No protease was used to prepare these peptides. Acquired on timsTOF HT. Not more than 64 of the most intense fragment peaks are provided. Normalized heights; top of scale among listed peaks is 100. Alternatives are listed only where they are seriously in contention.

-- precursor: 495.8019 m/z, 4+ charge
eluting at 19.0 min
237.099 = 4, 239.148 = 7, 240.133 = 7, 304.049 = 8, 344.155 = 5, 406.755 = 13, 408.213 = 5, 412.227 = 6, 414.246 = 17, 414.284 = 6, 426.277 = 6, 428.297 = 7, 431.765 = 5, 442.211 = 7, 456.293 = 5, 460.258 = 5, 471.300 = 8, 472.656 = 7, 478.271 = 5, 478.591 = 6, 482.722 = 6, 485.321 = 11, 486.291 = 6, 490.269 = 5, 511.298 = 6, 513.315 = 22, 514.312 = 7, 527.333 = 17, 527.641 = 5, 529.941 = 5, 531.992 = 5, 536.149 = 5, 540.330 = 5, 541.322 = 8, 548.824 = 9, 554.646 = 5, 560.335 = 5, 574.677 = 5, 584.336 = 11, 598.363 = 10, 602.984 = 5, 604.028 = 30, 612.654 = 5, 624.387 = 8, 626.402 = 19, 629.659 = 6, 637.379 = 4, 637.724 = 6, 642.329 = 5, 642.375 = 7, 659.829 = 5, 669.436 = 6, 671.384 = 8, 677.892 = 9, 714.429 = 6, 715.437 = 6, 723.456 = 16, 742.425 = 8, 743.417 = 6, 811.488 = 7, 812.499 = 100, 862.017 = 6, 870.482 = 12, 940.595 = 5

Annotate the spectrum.
| m/z | ion |
|---|---|
| 240.13 | b3-H2O |
| 344.16 | internal GSAQ |
| 406.76 | y8^2 |
| 414.25 | b4 |
| 456.29 | internal SRVL |
| 485.32 | a5 |
| 511.30 | internal PASRV |
| 513.32 | b5 |
| 560.34 | b17^3 |
| 604.03 | y18^3 |
| 624.39 | internal PASRVL |
| 626.40 | b6 |
| 642.38 | y13^2 |
| 677.89 | y14^2 |
| 715.44 | y7 |
| 812.50 | y8 |
| 862.02 | y17^2 |
| 940.60 | y9 |

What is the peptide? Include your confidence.
AVSRVLAGSAQKPASRVLVA, very high

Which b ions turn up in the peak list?
b4, b5, b6 and b17.

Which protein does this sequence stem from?
Pyruvate dehydrogenase E1 component subunit alpha, somatic form, mitochondrial (Pdha1, P35486), residues 7 to 26.